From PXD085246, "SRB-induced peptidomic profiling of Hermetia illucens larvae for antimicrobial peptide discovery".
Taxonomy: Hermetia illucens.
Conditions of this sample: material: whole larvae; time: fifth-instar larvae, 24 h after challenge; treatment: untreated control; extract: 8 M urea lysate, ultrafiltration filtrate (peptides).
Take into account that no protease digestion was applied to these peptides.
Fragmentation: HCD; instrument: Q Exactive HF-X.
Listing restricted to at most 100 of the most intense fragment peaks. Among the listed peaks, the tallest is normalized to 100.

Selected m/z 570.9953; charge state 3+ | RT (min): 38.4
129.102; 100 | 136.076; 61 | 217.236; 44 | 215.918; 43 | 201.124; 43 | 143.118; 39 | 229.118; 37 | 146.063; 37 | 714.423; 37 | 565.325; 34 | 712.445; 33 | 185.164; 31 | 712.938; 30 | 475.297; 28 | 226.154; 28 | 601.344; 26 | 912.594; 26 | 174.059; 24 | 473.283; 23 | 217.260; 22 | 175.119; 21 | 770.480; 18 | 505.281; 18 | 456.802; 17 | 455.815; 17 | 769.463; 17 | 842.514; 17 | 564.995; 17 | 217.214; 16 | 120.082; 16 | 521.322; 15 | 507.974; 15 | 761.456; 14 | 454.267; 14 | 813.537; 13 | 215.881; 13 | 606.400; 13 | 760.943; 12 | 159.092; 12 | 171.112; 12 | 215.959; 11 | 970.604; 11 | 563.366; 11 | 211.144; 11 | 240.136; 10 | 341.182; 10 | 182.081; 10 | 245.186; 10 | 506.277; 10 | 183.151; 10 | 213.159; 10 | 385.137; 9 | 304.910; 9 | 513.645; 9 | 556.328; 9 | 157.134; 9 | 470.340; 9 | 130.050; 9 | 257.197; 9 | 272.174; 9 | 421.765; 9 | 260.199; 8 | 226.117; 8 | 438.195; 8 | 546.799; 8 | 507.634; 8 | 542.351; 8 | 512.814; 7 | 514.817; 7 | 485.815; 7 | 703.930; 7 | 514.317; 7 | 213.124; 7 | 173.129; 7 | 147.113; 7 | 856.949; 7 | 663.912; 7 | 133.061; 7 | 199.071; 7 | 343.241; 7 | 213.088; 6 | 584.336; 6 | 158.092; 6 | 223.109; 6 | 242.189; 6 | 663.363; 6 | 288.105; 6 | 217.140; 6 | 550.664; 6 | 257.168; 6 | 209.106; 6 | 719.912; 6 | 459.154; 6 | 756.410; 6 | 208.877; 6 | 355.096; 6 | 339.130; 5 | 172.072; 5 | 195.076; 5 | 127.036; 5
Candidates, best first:
  (ac)-MNPDKLKKLQAQVR - very strong
Mods: acetylation on the N-terminus; Intensity explained: 28%; Bonds covered: 11 of 13; Measured neutral mass: 1709.964 Da; Order taken from the database: A11-V13
Annotation:
* 146.063 = a1
* 158.092 = y1-NH3
* 174.059 = b1
* 175.119 = y1
* 288.105 = b2
* 341.182 = int. PDK
* 421.765 = y7²⁺
* 454.267 = int. PDKL
* 473.283 = y4
* 475.297 = y12³⁺
* 485.815 = y8²⁺
* 542.351 = y9²⁺
* 564.995 = p-H2O³⁺
* 565.325 = p-NH3³⁺
* 601.344 = y5
* 606.400 = y10²⁺
* 663.912 = y11²⁺
* 703.930 = y12-NH3²⁺
* 712.445 = y12²⁺
* 714.423 = y6
* 760.943 = y13-NH3²⁺
* 769.463 = y13²⁺
* 842.514 = y7
* 970.604 = y8